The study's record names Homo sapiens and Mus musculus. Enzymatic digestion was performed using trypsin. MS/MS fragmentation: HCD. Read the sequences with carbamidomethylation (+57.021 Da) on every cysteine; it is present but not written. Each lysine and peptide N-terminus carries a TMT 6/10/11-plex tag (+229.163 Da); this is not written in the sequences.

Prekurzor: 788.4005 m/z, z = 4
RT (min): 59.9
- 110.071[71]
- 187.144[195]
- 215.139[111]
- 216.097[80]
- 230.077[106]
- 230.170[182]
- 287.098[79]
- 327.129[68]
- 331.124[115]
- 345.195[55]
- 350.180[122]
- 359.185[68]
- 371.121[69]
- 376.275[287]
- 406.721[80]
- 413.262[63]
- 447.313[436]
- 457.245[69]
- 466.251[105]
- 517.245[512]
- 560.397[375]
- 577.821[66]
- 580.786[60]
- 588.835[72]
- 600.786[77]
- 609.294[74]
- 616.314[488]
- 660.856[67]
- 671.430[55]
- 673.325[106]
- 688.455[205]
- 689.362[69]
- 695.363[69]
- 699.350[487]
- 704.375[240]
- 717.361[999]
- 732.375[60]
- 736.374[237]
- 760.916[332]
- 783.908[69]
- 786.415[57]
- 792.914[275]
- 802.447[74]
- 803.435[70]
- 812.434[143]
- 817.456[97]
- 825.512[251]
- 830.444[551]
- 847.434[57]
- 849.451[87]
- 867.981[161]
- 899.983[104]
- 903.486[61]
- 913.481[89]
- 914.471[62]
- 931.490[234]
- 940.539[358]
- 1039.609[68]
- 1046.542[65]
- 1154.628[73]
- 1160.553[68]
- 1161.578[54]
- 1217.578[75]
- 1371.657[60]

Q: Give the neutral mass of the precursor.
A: 3149.573 Da, which is the difference m/z − 1.00728 multiplied by 4.

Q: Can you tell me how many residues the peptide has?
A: Its length is 25 residues.

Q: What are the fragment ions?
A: 376.275 (y1+ +K) | 447.313 (y2+ +A) | 560.397 (y3+ +I) | 688.455 (y4+ +Q) | 825.512 (y5+ +H) | 413.262 (y5++) | 940.539 (y6+ +D) | 1039.609 (y7+ +V) | 1154.628 (y8+ +D) | 577.821 (y8++) | 345.195 (b1+ +D) | 517.245 (b3+ +GD) | 616.314 (b4+ +V) | 717.361 (b5+ +T) | 830.444 (b6+ +I) | 931.490 (b7+ +T) | 1160.553 (b9+ +ND) | 1217.578 (b10+ +G) | 671.430 (y4-NH3+) | 699.350 (b5-H2O+) | 812.434 (b6-H2O+) | 913.481 (b7-H2O+) | 1371.657 (b12-H2O+) | 689.362 (a5+) | 802.447 (a6+) | 187.144 (int(TI-CO)) | 215.139 (int(TI)) | 216.097 (int(TN)) | 230.077 (int(ND)) | 287.098 (int(NDG)) | 331.124 (int(TND)) | 110.071 (imm H) | 230.170 (whole tag)

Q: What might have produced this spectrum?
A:
1. DGDVTITNDGATILSM[Oxidation]M[Oxidation]DVDHQIAK | almost certain, 99%